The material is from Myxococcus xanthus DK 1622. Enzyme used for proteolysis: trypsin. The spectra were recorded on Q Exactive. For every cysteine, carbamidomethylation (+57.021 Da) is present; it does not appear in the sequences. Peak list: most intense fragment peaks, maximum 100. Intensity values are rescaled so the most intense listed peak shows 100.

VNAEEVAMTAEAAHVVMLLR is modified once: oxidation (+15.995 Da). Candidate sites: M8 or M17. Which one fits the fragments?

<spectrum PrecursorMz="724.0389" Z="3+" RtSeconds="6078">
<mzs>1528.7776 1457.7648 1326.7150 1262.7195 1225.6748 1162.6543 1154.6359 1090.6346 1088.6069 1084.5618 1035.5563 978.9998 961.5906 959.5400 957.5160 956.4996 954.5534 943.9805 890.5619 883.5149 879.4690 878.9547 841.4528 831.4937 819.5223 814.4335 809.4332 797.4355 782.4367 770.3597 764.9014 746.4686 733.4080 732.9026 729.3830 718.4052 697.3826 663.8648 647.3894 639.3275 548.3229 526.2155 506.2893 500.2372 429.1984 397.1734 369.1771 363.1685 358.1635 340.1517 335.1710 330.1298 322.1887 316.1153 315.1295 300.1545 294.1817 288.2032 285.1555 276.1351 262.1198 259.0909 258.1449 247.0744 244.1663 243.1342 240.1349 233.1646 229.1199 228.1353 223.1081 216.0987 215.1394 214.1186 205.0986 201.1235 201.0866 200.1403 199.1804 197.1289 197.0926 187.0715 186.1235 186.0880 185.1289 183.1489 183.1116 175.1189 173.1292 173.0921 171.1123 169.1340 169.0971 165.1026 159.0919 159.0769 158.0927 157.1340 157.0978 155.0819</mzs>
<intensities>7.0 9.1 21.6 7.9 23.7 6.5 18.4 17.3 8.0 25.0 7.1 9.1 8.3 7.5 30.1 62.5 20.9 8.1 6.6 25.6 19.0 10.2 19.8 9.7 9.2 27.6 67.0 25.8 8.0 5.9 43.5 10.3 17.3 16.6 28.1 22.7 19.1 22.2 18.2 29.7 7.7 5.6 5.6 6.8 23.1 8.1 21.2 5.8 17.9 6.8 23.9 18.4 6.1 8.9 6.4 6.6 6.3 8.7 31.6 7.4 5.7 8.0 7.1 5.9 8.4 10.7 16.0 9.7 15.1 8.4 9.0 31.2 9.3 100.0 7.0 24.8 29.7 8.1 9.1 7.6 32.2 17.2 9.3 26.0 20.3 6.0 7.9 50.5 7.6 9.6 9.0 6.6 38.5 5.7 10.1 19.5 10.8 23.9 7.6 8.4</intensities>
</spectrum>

A fit to y12^2 at 663.8648, y7 at 883.5149 and y11 at 1225.6748 is obtained with M17 and not with M8. site: M17 | peptide: VNAEEVAMTAEAAHVVM(ox)LLR.

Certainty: 0.99
Peak labels: 175.1189 [y1], 288.2032 [y2], 548.3229 [y4], 647.3894 [y5], 746.4686 [y6], 883.5149 [y7], 954.5534 [y8], 1154.6359 [y10], 1225.6748 [y11], 1326.7150 [y12], 663.8648 [y12^2], 1457.7648 [y13], 729.3830 [y13^2], 1528.7776 [y14], 764.9014 [y14^2], 814.4335 [y15^2], 878.9547 [y16^2], 978.9998 [y18^2], 214.1186 [b2], 285.1555 [b3], 158.0927 [y1-NH3], 819.5223 [y7-CH4SO], 890.5619 [y8-CH4SO], 961.5906 [y9-CH4SO], 1090.6346 [y10-CH4SO], 1262.7195 [y12-CH4SO], 697.3826 [y13-CH4SO^2], 732.9026 [y14-CH4SO^2], 782.4367 [y15-CH4SO^2], 197.0926 [b2-NH3], 397.1734 [b4-NH3], 526.2155 [b5-NH3], 186.1235 [a2], 300.1545 [internal-EVA], 315.1295 [internal-NAE], 330.1298 [internal-AEE], 340.1517 [internal-EEV-H2O], 358.1635 [internal-EEV], 429.1984 [internal-AEEV], 733.4080 [y14-CH4SO^2 isotope]